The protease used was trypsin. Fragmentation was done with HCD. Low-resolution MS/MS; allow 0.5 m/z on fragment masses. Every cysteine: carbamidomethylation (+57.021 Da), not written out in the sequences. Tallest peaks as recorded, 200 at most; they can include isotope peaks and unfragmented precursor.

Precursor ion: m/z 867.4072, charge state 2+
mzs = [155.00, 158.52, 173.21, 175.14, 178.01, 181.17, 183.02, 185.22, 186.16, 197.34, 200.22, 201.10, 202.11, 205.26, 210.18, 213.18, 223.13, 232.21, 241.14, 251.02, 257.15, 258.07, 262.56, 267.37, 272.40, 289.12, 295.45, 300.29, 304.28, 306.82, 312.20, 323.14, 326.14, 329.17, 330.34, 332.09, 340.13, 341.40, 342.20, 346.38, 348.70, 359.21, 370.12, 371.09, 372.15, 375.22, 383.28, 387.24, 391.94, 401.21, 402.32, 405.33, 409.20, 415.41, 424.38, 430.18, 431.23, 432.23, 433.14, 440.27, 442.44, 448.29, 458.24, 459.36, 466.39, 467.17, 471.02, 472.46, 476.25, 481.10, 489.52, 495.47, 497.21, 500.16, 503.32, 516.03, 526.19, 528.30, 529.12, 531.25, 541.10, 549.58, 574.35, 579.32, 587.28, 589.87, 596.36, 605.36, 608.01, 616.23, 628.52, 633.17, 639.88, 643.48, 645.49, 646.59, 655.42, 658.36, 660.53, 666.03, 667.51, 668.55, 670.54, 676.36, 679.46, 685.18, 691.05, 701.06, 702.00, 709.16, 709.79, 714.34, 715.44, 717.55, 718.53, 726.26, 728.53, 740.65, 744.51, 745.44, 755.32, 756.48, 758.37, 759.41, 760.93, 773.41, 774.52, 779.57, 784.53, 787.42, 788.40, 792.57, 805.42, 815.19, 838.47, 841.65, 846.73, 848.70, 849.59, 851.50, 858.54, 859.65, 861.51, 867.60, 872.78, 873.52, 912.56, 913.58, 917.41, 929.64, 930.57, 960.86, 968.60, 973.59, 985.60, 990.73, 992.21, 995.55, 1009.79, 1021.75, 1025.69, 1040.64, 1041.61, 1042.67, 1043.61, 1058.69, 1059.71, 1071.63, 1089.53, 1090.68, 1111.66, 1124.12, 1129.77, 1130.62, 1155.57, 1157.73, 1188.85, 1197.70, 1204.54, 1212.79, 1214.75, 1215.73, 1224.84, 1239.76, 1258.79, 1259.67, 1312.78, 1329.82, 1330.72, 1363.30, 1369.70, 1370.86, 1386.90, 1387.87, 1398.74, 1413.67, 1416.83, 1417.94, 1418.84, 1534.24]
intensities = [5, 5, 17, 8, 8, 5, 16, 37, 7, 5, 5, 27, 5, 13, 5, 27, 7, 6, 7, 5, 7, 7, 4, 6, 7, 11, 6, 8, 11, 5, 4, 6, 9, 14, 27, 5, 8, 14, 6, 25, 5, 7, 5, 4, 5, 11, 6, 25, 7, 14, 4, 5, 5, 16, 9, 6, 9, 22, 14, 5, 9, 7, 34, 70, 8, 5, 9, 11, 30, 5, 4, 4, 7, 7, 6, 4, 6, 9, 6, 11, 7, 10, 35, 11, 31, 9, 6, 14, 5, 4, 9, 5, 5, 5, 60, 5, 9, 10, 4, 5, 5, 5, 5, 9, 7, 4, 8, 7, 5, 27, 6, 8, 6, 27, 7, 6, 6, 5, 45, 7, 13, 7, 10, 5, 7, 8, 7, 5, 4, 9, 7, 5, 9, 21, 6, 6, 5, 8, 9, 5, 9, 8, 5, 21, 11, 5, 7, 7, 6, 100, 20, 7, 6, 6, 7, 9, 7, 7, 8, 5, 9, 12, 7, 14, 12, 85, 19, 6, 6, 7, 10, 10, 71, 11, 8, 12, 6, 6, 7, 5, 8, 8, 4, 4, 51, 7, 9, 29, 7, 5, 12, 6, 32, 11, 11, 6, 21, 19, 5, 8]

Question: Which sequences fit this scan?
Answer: EAFGAEAEGQVADLGNR
ID confidence: secure, 99%

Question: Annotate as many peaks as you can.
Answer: 173.21 is a2, 201.10 is b2, 330.34 is b3-H2O, 346.38 is y3, 387.24 is b4-H2O, 405.33 is b4, 459.36 is y4, 476.25 is b5, 574.35 is y5, 605.36 is b6, 645.49 is y6, 646.59 is y6 13C, 658.36 is b7-H2O, 676.36 is b7, 744.51 is y7, 745.44 is y7 13C, 787.42 is b8-H2O, 805.42 is b8, 858.54 is precursor-H2O²⁺, 912.56 is y9-NH3, 929.64 is y9, 930.57 is y9 13C, 973.59 is b10-NH3, 1040.64 is y10-H2O, 1058.69 is y10, 1059.71 is y10 13C, 1071.63 is b11-H2O, 1111.66 is y11-H2O, 1129.77 is y11, 1130.62 is y11 13C, 1258.79 is y12, 1259.67 is y12 13C, 1312.78 is y13-NH3, 1329.82 is y13, 1330.72 is y13 13C, 1386.90 is y14, 1387.87 is y14 13C

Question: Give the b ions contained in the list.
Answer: b2, b4, b5, b6, b7 and b8.

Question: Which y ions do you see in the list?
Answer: y3, y4, y5, y6, y7, y9, y10, y11, y12, y13 and y14.

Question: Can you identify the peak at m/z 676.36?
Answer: mz=676.36; ion=b7; description=the first 7 residues (EAFGAEA), charge 1+

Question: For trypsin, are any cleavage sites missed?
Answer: No site was missed.